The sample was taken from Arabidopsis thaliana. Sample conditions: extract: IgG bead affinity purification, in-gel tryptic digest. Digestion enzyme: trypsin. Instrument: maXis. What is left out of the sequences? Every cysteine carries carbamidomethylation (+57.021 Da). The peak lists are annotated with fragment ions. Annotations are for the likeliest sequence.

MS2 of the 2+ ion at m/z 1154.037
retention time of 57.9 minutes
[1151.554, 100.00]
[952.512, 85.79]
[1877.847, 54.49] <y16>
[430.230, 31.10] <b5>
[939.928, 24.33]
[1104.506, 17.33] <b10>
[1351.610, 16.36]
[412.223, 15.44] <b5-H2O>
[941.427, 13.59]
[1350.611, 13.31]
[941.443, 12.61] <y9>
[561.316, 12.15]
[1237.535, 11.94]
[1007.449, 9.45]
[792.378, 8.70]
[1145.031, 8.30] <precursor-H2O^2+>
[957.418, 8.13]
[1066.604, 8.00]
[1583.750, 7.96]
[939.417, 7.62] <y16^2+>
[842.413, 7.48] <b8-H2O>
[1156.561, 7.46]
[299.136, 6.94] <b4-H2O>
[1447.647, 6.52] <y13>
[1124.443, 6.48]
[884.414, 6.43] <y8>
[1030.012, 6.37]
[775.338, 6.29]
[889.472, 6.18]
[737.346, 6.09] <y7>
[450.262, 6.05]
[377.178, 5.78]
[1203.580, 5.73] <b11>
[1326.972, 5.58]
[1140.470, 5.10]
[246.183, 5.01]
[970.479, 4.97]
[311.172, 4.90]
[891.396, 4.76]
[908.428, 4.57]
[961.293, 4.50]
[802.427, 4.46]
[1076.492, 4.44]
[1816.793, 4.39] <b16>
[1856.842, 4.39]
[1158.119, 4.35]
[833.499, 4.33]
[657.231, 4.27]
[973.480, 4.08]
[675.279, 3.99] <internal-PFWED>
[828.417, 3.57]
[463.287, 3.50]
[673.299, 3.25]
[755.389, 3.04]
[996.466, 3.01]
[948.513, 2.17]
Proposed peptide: GATSLPFWEDVYGFDMSSIGK [90%]
Molecular formula: C106H151N23O33S; Matched intensity: 30%; Cleavages seen: 8 of 20; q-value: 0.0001; Stretches of unproven order: G1-L5, P6-W8, E9-D10, D15-M16, S17-K21